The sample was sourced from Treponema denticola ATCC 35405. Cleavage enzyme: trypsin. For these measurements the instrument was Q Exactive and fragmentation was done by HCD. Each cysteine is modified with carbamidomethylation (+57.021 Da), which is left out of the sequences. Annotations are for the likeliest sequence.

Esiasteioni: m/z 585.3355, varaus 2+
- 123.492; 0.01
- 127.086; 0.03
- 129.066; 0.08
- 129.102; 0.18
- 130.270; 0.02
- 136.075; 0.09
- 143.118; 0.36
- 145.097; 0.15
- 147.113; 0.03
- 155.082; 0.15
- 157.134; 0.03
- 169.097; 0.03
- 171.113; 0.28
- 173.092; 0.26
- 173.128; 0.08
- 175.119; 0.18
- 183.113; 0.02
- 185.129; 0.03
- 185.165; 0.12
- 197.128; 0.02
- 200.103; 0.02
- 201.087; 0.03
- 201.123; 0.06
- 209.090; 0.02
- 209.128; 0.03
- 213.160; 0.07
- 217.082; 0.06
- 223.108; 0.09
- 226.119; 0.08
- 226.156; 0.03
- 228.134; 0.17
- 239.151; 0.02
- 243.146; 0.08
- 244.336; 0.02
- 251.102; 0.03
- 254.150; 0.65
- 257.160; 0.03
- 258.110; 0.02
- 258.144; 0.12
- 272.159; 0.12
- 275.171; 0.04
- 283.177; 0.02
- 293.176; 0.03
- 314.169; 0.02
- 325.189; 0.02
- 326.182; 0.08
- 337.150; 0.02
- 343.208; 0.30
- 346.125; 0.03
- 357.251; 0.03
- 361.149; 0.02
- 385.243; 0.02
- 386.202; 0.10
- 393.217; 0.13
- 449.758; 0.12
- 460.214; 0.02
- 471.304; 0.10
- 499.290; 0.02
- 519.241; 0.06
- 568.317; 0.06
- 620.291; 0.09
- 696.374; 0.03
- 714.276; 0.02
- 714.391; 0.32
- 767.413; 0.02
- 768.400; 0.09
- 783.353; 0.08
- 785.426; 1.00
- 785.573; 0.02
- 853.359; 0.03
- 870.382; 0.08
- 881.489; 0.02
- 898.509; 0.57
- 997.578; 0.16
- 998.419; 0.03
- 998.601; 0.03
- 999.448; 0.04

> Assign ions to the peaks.
175.119 is y1, 343.208 is y3, 471.304 is y4, 293.176 is y5²⁺, 714.391 is y6, 785.426 is y7, 393.217 is y7²⁺, 898.509 is y8, 449.758 is y8²⁺, 997.578 is y9, 499.290 is y9²⁺, 173.092 is b2, 272.159 is b3, 385.243 is b4, 326.182 is y3-NH3, 568.317 is y5-NH3, 696.374 is y6-H2O, 767.413 is y7-H2O, 768.400 is y7-NH3, 881.489 is y8-NH3, 155.082 is b2-H2O, 254.150 is b3-H2O, 145.097 is a2, 357.251 is a4, 157.134 is internal IA-CO, 169.097 is internal PA, 173.128 is internal TV-CO, 183.113 is internal TV-H2O, 185.129 is internal IA, 185.165 is internal VI-CO, 201.087 is internal AE, 201.123 is internal TV, 213.160 is internal VI, 226.156 is internal KP, 243.146 is internal NK, 314.169 is internal IAE

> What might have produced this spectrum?
ATVIAENKPAR
Confidence: very high
Runners-up: none
Probably co-isolated: VAGASYTDEQK (2+), giving 147.113 is y1, 171.113 is b2, 228.134 is b3, 275.171 is y2, 386.202 is b5, 519.241 is y4, 620.291 is y5, 783.353 is y6, 870.382 is y7